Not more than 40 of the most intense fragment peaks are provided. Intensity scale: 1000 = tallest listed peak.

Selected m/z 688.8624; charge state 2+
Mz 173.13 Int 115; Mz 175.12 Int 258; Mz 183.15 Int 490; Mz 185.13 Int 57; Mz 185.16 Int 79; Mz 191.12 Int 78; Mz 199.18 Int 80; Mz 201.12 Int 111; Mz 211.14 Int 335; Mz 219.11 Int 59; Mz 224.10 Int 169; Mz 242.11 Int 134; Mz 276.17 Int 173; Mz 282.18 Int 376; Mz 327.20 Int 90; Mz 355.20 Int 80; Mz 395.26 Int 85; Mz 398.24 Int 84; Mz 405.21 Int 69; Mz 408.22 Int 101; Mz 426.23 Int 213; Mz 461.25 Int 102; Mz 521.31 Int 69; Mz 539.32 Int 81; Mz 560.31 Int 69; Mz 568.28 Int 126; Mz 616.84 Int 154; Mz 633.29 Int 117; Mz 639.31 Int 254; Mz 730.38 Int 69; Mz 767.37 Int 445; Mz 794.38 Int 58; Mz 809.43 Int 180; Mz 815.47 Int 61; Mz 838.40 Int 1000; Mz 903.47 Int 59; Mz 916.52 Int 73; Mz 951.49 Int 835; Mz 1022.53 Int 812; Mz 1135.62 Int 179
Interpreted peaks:
- y7, 838.40
- y8, 951.49
- y9, 1022.53
- int PL-CO, 183.15
- y6, 767.37
- int PLA, 282.18
- int PL, 211.14
- y1, 175.12
- y5, 639.31
- b5, 426.23
- y10, 1135.62
- y2, 276.17
- b3-H2O, 224.10
- y11(2+), 616.84
- b3, 242.11
- y4, 568.28
- b5-H2O, 408.22
- a4, 327.20
- int PLAL, 395.26
- a5, 398.24
- b6, 539.32
- b4, 355.20
- y3, 405.21
- b6-H2O, 521.31
- int LA, 185.13
Ranking:
1. GSPLALAQAYETR (99%)
Modifications: none
Formula: C60H97N17O20
Bonds covered: 11 of 12
Measured neutral mass: 1375.710 Da

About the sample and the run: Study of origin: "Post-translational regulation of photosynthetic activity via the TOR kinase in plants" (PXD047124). Sample origin: Nicotiana benthamiana. Protein digestion was performed with trypsin. Instrument: Q Exactive (fragmentation by HCD).